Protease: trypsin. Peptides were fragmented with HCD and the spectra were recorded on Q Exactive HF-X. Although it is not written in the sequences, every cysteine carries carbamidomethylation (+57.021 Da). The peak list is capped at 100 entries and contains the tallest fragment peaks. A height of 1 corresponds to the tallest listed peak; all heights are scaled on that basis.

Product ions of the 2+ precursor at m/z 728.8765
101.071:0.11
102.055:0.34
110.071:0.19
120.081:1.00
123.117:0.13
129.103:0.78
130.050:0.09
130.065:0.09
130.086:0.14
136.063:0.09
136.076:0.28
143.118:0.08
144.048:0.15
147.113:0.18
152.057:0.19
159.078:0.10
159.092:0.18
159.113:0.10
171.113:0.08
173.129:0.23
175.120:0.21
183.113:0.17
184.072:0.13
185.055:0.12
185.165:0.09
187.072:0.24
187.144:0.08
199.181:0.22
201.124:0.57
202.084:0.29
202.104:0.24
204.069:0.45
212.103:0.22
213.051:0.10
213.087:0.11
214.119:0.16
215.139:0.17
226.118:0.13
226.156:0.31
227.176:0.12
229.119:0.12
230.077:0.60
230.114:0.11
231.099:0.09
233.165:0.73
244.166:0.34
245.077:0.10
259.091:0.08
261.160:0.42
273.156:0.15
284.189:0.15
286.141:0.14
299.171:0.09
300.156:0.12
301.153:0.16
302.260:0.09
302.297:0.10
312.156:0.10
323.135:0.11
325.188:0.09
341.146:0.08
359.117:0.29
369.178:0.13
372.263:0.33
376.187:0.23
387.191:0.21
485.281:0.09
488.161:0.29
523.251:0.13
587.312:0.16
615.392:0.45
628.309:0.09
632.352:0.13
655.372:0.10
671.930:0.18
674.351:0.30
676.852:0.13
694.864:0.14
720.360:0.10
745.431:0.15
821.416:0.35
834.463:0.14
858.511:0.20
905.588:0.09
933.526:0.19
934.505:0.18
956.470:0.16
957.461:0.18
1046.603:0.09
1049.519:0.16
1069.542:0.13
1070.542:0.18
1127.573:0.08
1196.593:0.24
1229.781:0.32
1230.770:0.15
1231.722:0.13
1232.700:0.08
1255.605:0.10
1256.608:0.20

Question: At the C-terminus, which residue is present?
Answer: K, that is, lysine.

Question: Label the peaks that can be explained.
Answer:
147.113,y1
244.166,y2
587.312,y6
674.351,y7
821.416,y8
934.505,y9
1049.519,y10
1196.593,y11
261.160,b2
523.251,b4
129.103,y1-H2O
130.086,y1-NH3
226.156,y2-H2O
233.165,a2
720.360,prec-NH3++
376.187,internal-LFD
101.071,imm. Q
120.081,imm. F

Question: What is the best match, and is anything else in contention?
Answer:
1. FLFDLFSGASQPK (99%)

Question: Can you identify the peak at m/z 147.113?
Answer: m/z 147.113 is due to y1, that is, the last residue (K), charge 1+.

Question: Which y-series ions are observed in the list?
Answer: y1, y2, y6, y7, y8, y9, y10 and y11.

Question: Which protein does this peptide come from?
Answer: Similar to Ubiquitin carboxyl-terminal hydrolase 15 (Ubiquitin thiolesterase 15) (Ubiquitin-specific processing protease 15) (Deubiquitinating enzyme 15) (Unph-2) (Unph4) isoform 11 (Esi_0149_0069, D7FKW9), residues 210 to 222.